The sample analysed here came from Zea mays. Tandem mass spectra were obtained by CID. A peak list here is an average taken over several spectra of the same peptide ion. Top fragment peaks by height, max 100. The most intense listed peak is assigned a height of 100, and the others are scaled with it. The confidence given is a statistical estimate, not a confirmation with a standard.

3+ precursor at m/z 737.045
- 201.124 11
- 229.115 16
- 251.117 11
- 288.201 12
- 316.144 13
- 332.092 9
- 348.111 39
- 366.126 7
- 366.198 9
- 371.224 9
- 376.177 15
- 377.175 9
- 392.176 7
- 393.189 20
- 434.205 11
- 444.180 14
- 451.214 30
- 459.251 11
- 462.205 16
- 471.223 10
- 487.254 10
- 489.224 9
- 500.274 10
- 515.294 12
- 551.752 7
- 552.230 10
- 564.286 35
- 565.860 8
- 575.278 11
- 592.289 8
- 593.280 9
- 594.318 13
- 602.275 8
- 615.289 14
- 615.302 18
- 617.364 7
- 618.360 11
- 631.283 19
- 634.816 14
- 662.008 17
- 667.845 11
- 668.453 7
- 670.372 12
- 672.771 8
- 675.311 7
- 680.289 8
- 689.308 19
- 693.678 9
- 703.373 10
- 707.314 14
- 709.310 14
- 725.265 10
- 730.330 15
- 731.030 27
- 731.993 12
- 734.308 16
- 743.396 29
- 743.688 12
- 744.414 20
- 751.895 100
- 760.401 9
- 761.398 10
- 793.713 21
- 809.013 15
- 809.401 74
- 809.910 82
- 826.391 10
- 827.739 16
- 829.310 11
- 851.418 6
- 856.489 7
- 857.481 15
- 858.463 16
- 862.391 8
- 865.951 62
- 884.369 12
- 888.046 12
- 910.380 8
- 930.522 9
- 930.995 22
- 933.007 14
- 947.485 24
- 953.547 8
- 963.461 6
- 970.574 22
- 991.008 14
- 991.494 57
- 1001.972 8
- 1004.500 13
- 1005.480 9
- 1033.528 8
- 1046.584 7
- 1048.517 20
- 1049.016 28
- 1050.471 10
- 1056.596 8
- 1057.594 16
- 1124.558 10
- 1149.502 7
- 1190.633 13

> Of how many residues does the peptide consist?
A total of 19 residues.

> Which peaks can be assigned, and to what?
201.124 = a2, 229.115 = b2, 288.201 = y2, 316.144 = b3, 348.111 = DSY-H2O internal, 366.126 = DSY internal, 392.176 = YLD internal, 489.224 = YLDP internal, 500.274 = y4, 592.289 = b5, 594.318 = y10(2+), 615.302 = y5, 667.845 = y11(2+), 689.308 = b6-H2O, 703.373 = y12(2+), 707.314 = b6, 731.030 = precursor-H2O(3+), 743.396 = y6, 751.895 = y13(2+), 809.401 = y14(2+), 809.910 = y14(2+) M+1, 856.489 = y7, 865.951 = y15(2+), 947.485 = y16(2+), 991.008 = y17(2+), 1048.517 = y18(2+), 1049.016 = y18(2+) M+1, 1056.596 = y9

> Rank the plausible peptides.
LDSYLDPAFMSIIKDPDLR
Chance of being right: 99%

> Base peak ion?
m/z 751.895 is assigned as y13(2+), that is, the last 13 residues (PAFMSIIKDPDLR), charge 2+.